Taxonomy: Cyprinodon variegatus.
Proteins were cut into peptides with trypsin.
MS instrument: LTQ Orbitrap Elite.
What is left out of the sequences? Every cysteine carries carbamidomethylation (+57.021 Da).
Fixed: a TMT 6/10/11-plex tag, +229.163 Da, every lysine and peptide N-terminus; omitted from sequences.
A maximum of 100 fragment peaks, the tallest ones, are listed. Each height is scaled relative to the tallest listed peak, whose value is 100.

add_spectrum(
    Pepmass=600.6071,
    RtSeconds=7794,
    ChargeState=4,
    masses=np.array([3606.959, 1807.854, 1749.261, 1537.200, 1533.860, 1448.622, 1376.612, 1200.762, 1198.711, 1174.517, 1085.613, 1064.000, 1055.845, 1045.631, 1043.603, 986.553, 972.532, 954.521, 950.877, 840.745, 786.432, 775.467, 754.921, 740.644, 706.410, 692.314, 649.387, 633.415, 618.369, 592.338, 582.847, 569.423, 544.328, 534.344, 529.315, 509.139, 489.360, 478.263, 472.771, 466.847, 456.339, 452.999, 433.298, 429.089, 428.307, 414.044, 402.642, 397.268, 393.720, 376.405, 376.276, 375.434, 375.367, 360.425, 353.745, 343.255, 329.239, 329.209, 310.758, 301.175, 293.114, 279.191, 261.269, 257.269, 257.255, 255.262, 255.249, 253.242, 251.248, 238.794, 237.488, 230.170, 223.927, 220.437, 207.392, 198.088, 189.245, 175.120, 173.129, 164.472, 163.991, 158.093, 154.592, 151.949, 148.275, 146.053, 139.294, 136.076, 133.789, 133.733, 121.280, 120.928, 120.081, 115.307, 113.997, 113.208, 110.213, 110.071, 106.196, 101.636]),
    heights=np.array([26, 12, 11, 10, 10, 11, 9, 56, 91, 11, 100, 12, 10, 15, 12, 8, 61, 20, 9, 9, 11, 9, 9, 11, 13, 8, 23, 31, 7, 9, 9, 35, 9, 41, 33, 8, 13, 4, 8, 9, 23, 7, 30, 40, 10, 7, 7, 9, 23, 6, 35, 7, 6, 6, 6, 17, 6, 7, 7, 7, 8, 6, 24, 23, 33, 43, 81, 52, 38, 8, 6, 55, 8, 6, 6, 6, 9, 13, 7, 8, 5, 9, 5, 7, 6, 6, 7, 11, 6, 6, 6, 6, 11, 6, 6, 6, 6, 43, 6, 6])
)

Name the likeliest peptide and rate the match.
{"REVGDVSILVNNAGIVTGK": "99%"}

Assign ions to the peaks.
376.276 → y1
433.298 → y2
534.344 → y3
633.415 → y4
786.432 → b5
393.720 → b5++
972.532 → b7
1085.613 → b8
1198.711 → b9
649.387 → b10++
706.410 → b11++
954.521 → b7-H2O
754.921 → b12-NH3++
230.170 → whole tag

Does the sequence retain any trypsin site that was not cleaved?
1, after R1.

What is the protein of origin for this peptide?
Short chain dehydrogenase/reductase family 16C, member 5a (A0A3Q2DGL0), residues 110 to 128.